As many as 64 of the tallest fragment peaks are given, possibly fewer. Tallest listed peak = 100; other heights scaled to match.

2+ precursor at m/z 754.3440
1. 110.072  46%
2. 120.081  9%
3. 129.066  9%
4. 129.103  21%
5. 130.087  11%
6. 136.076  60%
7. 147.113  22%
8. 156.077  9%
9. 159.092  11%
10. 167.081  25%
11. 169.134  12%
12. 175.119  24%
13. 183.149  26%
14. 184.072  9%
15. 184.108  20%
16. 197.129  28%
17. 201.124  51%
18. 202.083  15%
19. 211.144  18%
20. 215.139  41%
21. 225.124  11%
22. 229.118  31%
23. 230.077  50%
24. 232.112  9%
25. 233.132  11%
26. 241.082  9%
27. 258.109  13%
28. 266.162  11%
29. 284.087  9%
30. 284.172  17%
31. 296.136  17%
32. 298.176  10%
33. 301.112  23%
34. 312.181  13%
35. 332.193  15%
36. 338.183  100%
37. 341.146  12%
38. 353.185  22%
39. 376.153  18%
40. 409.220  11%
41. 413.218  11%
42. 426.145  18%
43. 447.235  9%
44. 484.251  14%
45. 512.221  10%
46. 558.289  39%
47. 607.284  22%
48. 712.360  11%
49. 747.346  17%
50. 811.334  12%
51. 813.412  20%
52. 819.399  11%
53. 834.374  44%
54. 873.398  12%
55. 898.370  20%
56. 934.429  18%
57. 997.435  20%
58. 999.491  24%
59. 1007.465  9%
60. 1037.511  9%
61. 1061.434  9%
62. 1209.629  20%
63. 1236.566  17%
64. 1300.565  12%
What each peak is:
  120.08 imm. F
  129.10 y(1)-H2O
  130.09 y(1)-NH3
  147.11 y(1)
  201.12 y(2)-NH3
  232.11 a(2)
  332.19 y(3)
  558.29 y(5)
  819.40 y(7)
  934.43 y(8)
Shortlist:
  QMNSIDFNPENAK - fairly high, 90%
PTMs: none
Formula: C63H98N18O23S
Explained intensity: 16%
Bond coverage: 5 of 12
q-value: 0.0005
Observed mass: 1506.673 Da
Order taken from the database: Q1-I5, F7-N8, P9-E10, N11-A12

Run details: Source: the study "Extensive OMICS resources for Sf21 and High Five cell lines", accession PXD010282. The study covers Spodoptera frugiperda and Trichoplusia ni. Sample conditions: strain: Sf21; material: cells; extract: tryptic peptides, high pH reversed-phase prefractionated; method: MaxQuant Andromeda peak list, HCD FTMS. Enzyme: trypsin. The peak lists were processed by MaxQuant, which moves fragments of known charge to their 1+ m/z.